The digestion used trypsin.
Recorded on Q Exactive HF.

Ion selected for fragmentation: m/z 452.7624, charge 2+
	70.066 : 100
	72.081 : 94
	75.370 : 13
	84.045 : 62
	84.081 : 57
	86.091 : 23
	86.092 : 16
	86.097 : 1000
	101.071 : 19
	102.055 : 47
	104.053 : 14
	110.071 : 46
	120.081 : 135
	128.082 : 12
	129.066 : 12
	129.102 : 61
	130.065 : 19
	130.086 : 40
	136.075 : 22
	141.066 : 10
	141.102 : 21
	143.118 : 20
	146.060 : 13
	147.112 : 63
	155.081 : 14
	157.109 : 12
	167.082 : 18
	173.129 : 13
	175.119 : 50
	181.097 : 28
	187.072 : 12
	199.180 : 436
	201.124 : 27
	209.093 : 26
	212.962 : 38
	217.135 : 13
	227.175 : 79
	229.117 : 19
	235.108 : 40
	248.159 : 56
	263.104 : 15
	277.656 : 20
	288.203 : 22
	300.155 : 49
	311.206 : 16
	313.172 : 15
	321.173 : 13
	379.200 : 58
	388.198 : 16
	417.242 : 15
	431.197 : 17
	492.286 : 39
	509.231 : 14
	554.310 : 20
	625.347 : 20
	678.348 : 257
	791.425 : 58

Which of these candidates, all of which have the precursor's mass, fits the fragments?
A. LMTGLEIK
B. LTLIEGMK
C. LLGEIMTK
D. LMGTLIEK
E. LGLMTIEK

C = LLGEIMTK.

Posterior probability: 99%
Ion assignments:
mz,ion
86.097,imm(L/I)
199.180,a(2)
678.348,y(6)
227.175,b(2)
147.112,y(1)
84.045,imm(E-H2O)
129.102,y(1)-H2O
379.200,y(3)
791.425,y(7)
84.081,imm(K-NH3)
248.159,y(2)
300.155,LGE internal
102.055,imm(E)
130.086,y(1)-NH3
492.286,y(4)
431.197,GEIM internal
104.053,imm(M)
187.072,GE internal